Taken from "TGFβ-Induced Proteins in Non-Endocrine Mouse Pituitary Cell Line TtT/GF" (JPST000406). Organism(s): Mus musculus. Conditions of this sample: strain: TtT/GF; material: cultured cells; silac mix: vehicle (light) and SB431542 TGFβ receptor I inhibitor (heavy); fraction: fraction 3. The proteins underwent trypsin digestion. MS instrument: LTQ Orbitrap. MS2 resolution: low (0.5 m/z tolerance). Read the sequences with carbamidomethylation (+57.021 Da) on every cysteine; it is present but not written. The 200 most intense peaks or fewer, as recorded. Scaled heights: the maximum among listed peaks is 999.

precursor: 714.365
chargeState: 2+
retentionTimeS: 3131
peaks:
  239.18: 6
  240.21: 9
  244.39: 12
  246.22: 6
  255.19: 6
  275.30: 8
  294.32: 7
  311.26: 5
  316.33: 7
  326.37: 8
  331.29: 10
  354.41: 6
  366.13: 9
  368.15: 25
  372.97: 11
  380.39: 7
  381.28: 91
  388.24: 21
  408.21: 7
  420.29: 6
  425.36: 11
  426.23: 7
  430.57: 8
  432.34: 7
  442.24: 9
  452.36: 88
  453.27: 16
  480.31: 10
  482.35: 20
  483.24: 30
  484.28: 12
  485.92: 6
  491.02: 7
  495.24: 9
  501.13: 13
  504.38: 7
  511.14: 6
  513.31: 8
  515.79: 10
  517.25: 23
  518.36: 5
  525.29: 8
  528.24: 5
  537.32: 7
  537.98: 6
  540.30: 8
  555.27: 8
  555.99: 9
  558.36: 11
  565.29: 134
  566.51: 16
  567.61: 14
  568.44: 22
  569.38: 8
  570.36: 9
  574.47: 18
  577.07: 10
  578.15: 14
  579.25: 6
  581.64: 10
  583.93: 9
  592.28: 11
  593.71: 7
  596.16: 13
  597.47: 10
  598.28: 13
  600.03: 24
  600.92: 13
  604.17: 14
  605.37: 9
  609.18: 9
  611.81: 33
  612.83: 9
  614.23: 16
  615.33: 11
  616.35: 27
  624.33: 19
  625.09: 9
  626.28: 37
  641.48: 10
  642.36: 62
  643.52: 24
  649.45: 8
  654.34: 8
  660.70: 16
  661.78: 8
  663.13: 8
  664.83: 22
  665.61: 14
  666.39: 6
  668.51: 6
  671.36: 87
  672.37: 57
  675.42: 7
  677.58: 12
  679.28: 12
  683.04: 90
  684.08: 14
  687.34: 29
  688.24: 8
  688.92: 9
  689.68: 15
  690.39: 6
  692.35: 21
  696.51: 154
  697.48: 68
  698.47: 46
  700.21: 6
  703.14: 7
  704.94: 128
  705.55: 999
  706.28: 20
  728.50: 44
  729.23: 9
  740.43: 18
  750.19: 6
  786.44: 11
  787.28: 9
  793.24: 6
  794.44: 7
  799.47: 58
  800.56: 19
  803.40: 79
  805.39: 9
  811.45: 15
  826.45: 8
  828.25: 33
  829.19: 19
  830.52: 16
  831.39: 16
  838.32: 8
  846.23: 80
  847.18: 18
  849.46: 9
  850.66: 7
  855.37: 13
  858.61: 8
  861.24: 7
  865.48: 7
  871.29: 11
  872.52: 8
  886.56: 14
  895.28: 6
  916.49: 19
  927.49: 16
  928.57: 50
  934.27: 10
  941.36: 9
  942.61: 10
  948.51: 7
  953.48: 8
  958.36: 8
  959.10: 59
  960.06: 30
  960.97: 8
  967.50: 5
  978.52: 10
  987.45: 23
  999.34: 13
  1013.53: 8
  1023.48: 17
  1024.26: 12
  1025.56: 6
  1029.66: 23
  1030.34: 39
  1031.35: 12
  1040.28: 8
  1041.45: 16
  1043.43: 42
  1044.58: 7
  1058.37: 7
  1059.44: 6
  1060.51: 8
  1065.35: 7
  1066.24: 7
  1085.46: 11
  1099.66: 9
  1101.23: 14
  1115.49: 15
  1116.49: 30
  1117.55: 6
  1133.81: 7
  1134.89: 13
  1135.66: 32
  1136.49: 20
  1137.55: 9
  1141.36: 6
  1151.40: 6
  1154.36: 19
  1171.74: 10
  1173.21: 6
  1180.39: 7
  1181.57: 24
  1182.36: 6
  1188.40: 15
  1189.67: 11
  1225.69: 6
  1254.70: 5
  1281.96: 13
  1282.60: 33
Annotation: 381.28 is y3 | 452.36 is y4 | 565.29 is y5 | 728.50 is y6 | 799.47 is y7 | 928.57 is y8 | 1282.60 is y11-17 | 368.15 is b3-17 | 483.24 is b4-17 | 1116.49 is b10-18 | 705.55 is parent-18^2 | 453.27 is y4 13C | 484.28 is b4-17 13C | 800.56 is y7 13C | 1117.55 is b10-18 13C
Best hit: QQQDEAYLASLR(+6.02), almost certain, 99%
Formula: C54[13C]6H96N18O22
Monoisotopic mass: 1426.7148 Da
Cleavages seen: 6 of 11
From protein: FAS-associated factor 2 (Faf2, Q3TDN2)
Organism: Mus musculus
Order not shown by the fragments: Q1-D4, S10-R12